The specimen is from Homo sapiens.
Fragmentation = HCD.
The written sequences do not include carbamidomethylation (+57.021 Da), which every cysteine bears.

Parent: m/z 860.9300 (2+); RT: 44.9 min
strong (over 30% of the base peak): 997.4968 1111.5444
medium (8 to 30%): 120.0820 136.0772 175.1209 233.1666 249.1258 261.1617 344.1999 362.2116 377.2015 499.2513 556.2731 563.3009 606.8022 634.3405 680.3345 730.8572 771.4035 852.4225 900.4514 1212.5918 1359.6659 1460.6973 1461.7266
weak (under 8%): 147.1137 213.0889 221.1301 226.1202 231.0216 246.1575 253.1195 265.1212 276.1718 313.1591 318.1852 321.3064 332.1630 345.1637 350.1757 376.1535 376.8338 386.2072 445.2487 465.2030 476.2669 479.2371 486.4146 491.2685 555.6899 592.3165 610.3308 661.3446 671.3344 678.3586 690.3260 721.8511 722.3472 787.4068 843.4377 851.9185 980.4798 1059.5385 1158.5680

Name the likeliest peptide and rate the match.
1. FITFTNPEHASVAMR - strong

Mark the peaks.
{"120.0820": "Imm-F", "175.1209": "y1", "221.1301": "internal TF-CO", "233.1666": "a2", "249.1258": "internal TF", "261.1617": "b2", "332.1630": "internal TFT-H2O", "344.1999": "b3-H2O", "350.1757": "internal TFT", "362.2116": "b3", "377.2015": "y3", "386.2072": "y7²⁺", "476.2669": "y4", "491.2685": "b4-H2O", "499.2513": "y9²⁺", "556.2731": "y10²⁺", "563.3009": "y5", "592.3165": "b5-H2O", "606.8022": "y11²⁺", "610.3308": "b5", "634.3405": "y6", "671.3344": "y12-H2O²⁺", "680.3345": "y12²⁺", "721.8511": "y13-H2O²⁺", "722.3472": "y13-NH3²⁺", "730.8572": "y13²⁺", "771.4035": "y7", "787.4068": "y14²⁺", "851.9185": "parent-H2O²⁺", "852.4225": "parent-NH3²⁺", "900.4514": "y8", "980.4798": "y9-NH3", "997.4968": "y9", "1111.5444": "y10", "1158.5680": "b10", "1212.5918": "y11", "1359.6659": "y12", "1460.6973": "y13"}

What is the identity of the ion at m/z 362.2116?
m/z 362.2116 is identified as b3, representing the first 3 residues (FIT), charge 1+.

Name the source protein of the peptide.
RNA-binding protein 3 (RBM3, P98179), residues 51 to 65.

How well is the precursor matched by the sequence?
Compared with the calculated m/z (860.9274), the error amounts to +3.0 ppm.